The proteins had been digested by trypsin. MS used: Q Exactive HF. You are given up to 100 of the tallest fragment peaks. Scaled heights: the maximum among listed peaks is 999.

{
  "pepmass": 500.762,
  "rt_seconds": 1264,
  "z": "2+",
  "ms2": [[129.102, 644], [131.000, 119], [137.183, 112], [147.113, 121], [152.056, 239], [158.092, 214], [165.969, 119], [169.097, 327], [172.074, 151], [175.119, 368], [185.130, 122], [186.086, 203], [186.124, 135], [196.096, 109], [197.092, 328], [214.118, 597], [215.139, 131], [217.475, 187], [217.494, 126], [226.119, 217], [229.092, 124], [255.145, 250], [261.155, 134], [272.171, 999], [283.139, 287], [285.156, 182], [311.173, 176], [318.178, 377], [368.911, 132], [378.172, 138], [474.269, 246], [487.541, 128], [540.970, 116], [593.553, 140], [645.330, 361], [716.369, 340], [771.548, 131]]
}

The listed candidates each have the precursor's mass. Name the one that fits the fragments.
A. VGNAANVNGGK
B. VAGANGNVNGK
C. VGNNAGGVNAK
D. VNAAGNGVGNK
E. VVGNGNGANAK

VNAAGNGVGNK, choice D.

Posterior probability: 99%
Identified fragments: 129.102 is y1-H2O, 214.118 is b2, 318.178 is y3, 645.330 is y7, 716.369 is y8, 197.092 is b2-NH3, 474.269 is y5, 285.156 is b3, 186.124 is a2, 261.155 is y2, 229.092 is int GNG, 147.113 is y1